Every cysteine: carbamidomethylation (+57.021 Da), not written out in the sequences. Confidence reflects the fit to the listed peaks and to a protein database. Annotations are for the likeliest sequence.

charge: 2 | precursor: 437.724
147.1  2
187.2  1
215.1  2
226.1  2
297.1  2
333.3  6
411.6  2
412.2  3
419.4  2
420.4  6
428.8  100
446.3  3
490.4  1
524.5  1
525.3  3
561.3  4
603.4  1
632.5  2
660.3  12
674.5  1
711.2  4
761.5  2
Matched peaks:
- y1 +K, 147.1
- y2 +W, 333.3
- y3 +L, 446.3
- y4 +D, 561.3
- y5 +A, 632.5
- b2-NH3, 226.1
- b4-NH3, 412.2
- b5-NH3, 525.3
- a2, 215.1
- prec-H2O(2+), 428.8
Proposed peptides:
  QNADLWK (0.99)
Mods: none | Chemical formula: C39H59N11O12 | Calculated mass: 873.4345 Da | Matched intensity: 78% | Bond coverage: 5 of 6 | Neutral mass: 873.433 Da

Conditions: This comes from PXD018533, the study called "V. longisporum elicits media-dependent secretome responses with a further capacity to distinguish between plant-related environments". The sample was obtained from Verticillium longisporum. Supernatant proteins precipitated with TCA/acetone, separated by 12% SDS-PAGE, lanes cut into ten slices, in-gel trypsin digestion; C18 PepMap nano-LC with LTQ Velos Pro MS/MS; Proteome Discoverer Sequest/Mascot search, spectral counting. Proteins were proteolysed with trypsin. Tandem mass spectra were obtained on LTQ Orbitrap Velos by means of CID fragmentation. Fragments were measured at unit resolution, so match them within 0.5 m/z.